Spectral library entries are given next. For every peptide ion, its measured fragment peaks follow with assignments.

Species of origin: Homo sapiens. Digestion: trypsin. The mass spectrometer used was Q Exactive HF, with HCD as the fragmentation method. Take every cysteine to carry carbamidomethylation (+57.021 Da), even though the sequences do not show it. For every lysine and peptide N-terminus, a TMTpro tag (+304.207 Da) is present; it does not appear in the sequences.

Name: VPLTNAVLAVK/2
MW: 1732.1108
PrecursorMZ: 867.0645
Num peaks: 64
179.170 23
183.149 19 int PL-CO
211.144 21 int PL
230.170 53
233.180 105
251.204 22
285.156 20 int NAV
287.135 22 int TNA
294.181 15 int PLT-H2O
304.231 34
305.214 259 tag ion
312.191 33 int PLT
375.285 14
376.288 408 a1
386.202 19 int TNAV
388.289 25
403.280 33
404.257 15
404.283 999 b1
406.261 50
418.298 13
426.235 31 int PLTN
450.777 40
451.320 332 y1
469.277 31
479.262 14
480.244 29
497.272 98 int PLTNA
501.336 18 b2
550.389 187 y2
564.405 15
568.347 27
578.332 16
579.314 26
586.426 18 a3
596.341 92 int PLTNAV
614.420 60 b3
621.426 228 y3
692.399 22
709.423 36
715.468 31 b4
734.510 215 y4
763.434 17
780.463 49
829.510 37 b5
833.579 75 y5
879.531 24
900.549 82 b6
904.616 37 y6
999.618 96 b7
1018.659 40 y7
1097.669 14
1112.701 53 b8
1119.707 41 y8
1168.708 25
1183.736 52 b9
1282.818 21 b10
1311.837 13 y10-H2O
1312.824 14 y10-NH3
1327.774 17
1329.844 189 y10
1571.986 88
1577.995 28
1579.006 45
Reliability: 99%

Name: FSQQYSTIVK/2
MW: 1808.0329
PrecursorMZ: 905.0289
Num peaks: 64
100.556 38
136.076 51 imm. Y
173.150 49
179.170 91
230.170 287
233.181 392
305.215 322 tag ion
388.288 82
424.288 244 a1
450.317 60
451.320 999 y1
452.284 565 b1
461.316 39
511.322 39 a2
522.357 40
539.316 233 b2
550.389 632 y2
556.340 46
639.381 85 a3
649.364 63 b3-H2O
663.474 265 y3
667.375 311 b3
684.401 100
764.521 207 y4
767.439 117 a4
795.433 527 b4
851.554 365 y5
856.517 80
857.518 235
896.022 79 precursor-H2O++
896.516 150 precursor-NH3++
897.030 98
930.502 112 a5
954.595 75
958.496 319 b5
1014.618 224 y6
1027.519 56 b6-H2O
1045.530 210 b6
1102.548 49
1118.581 48 a7
1125.654 57 y7-NH3
1128.567 232 b7-H2O
1142.679 99 y7
1146.577 277 b7
1215.633 42
1231.666 59 a8
1241.651 164 b8-H2O
1259.662 215 b8
1270.735 45 y8
1357.765 133 y9
1358.734 283 b9
1504.836 52
1576.867 63
1579.877 42
1630.890 85
1636.909 53
1638.943 38
1647.908 419
1648.909 670
1649.934 412
1650.964 188
1653.928 234
1654.930 538
1656.986 91
Reliability: 99%